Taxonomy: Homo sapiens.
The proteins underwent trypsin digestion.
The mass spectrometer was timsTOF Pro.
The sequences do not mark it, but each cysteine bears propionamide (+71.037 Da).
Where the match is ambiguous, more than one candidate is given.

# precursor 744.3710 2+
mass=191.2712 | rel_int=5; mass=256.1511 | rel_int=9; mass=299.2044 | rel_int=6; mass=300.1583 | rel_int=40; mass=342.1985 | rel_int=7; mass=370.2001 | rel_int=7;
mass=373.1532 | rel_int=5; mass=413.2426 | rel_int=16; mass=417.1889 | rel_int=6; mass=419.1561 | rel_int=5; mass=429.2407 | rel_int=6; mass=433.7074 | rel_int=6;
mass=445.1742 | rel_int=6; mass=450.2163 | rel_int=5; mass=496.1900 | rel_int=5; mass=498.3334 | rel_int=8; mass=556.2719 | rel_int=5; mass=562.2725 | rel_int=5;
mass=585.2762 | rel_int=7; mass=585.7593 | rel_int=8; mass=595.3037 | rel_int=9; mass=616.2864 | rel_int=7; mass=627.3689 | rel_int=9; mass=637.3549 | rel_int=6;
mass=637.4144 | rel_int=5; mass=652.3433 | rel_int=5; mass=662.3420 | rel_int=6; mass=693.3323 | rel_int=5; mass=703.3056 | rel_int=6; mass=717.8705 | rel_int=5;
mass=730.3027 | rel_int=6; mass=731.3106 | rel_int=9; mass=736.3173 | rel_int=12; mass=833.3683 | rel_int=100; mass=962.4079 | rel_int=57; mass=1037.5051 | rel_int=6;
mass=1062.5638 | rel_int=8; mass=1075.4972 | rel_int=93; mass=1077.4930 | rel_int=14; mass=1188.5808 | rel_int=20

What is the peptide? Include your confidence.
ADLLLEPCSHYR (prob. 0.99)

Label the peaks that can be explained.
562.2725: y(4)
736.3173: y(5)
833.3683: y(6)
417.1889: y(6)^2
962.4079: y(7)
1075.4972: y(8)
1188.5808: y(9)
300.1583: b(3)
413.2426: b(4)
637.3549: b(6)-H2O

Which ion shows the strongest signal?
At m/z 833.3683: y(6), corresponding to the last 6 residues (PCSHYR), charge 1+.

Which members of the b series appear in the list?
b3 and b4.

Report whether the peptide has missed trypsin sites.
It has none.

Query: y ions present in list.
y4, y5, y6, y7, y8 and y9.